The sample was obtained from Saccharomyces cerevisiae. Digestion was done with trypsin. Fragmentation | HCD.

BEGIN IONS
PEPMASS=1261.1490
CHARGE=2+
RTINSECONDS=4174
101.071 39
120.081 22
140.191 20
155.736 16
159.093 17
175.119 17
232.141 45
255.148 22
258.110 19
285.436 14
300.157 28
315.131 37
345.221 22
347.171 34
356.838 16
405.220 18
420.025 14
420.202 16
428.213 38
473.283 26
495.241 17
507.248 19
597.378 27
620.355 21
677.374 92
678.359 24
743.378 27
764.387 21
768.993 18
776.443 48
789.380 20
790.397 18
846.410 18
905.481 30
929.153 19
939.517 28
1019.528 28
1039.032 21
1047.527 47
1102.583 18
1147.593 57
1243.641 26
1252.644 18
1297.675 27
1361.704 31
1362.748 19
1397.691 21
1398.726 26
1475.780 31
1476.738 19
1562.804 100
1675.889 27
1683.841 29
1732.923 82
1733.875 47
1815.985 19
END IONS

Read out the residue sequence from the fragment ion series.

The precursor, m/z 1261.1490 with charge state 2+, has neutral mass 2520.283 Da.

y series, read from the C-terminus, beginning at water plus a proton (19.018):
y1 175.119: +156.101 = R
y2 232.141: +57.022 = G
y3 345.221: +113.080 = L/I
y4 473.283: +128.062 = Q
y5 620.355: +147.072 = F
y6 677.374: +57.019 = G
y7 776.443: +99.069 = V
y8 905.481: +129.038 = E
y9 1019.528: +114.047 = N
y10 1147.593: +128.065 = Q
y 1475.780: +328.187 = an unread stretch
y 1562.804: +87.024 = S
y 1675.889: +113.085 = L/I
y 1732.923: +57.034 = G
Whole peptide (MH+) minus the last y ion: 788.37 = an unread stretch

With a proton (1.007) as the starting point, the b ladder from the N-terminus reads:
b 300.157: +299.150 = a gap that fits L/I + W (order open)
b 428.213: +128.056 = Q
b 789.380: +361.167 = an unread stretch
b 846.410: +57.030 = G

Reading, N- to C-terminus: (299.150 Da)Q(361.167 Da)GLS(328.187 Da)QNEVGFQLGR (unresolved stretches are given as masses). Each L may be isoleucine.

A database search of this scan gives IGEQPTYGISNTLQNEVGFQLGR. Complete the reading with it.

IGE weighs 299.148, for the gap of 299.150.
PTY weighs 361.164, for the gap of 361.167.
NTL weighs 328.175, for the gap of 328.187.
Whole peptide: calculated 2520.261 Da, measured 2520.283.

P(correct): 0.99
Peak assignments:
* 101.071 = imm. Q
* 120.081 = imm. F
* 175.119 = y(1)
* 232.141 = y(2)
* 258.110 = internal-EQ
* 300.157 = b(3)
* 315.131 = internal-GEQ
* 345.221 = y(3)
* 428.213 = b(4)
* 473.283 = y(4)
* 507.248 = b(5)-H2O
* 620.355 = y(5)
* 677.374 = y(6)
* 776.443 = y(7)
* 789.380 = b(7)
* 846.410 = b(8)
* 905.481 = y(8)
* 1019.528 = y(9)
* 1039.032 = y(19)-NH3^2+
* 1047.527 = y(19)^2+
* 1147.593 = y(10)
* 1243.641 = y(11)-NH3
* 1252.644 = precursor-NH3^2+
* 1361.704 = y(12)
* 1475.780 = y(13)
* 1562.804 = y(14)
* 1675.889 = y(15)
* 1732.923 = y(16)
Another precursor seems to contribute: AFQAPPSISNFPQGTEAAPLGTAMTGSVDENVSIHLK, 3+, precursor 1261.63. Ions: b(3) 347.171, y(5) 597.378, y(12) 1297.675, y(13) 1398.726